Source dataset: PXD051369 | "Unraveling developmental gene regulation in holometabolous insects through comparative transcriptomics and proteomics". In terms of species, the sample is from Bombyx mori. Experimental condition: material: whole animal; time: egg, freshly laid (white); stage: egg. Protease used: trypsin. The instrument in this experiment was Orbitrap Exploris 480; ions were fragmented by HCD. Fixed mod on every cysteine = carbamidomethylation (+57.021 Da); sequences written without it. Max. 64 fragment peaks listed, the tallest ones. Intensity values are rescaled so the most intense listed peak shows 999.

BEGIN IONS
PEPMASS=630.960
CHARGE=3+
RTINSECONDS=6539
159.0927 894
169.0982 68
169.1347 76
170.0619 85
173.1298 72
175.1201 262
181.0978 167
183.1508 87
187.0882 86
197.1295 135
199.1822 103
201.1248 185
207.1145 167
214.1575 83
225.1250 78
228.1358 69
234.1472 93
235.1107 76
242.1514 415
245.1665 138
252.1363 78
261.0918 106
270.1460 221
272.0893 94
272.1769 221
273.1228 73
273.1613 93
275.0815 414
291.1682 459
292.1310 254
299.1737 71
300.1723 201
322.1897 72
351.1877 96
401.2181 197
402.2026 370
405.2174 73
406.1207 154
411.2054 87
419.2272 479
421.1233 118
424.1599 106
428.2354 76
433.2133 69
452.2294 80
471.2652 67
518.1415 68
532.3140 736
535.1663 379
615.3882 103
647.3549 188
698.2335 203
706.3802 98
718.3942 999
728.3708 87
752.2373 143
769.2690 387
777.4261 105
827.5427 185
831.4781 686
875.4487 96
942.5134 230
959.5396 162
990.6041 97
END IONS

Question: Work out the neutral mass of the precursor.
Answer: 1889.858 Da, i.e. (m/z − 1.00728) × 3.

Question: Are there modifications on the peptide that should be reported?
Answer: No, none to report.

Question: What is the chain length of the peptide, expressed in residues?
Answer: 15 residues in total.

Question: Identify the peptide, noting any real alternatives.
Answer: NCMEYAYQLWLQGSK 0.99

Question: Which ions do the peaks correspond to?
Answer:
| m/z | ion |
|---|---|
| 718.3942 | y6 |
| 159.0927 | imm(W) |
| 532.3140 | y5 |
| 831.4781 | y7 |
| 419.2272 | y4 |
| 291.1682 | y3 |
| 242.1514 | internal QL |
| 275.0815 | b2 |
| 769.2690 | b6 |
| 535.1663 | b4 |
| 402.2026 | y4-NH3 |
| 292.1310 | internal YQ |
| 942.5134 | y8-NH3 |
| 272.1769 | internal LW-CO |
| 698.2335 | b5 |
| 300.1723 | internal LW |
| 401.2181 | y4-H2O |
| 207.1145 | internal YA-CO |
| 959.5396 | y8 |
| 406.1207 | b3 |
| 752.2373 | b6-NH3 |
| 421.1233 | internal CME |
| 424.1599 | internal MEY |
| 261.0918 | internal ME |
| 351.1877 | y6-NH3++ |
| 234.1472 | y2 |
| 273.1613 | y3-H2O |
| 214.1575 | internal QL-CO |
| 235.1107 | internal YA |
| 428.2354 | internal QLW |
| 273.1228 | internal QGS |
| 405.2174 | internal YQL |
| 299.1737 | internal LQG |
| 518.1415 | b4-NH3 |
| 471.2652 | y8-H2O++ |

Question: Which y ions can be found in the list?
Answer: y2, y3, y4, y5, y6, y7 and y8.

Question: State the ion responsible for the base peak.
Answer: It is y6 at m/z 718.3942: the last 6 residues (WLQGSK), charge 1+.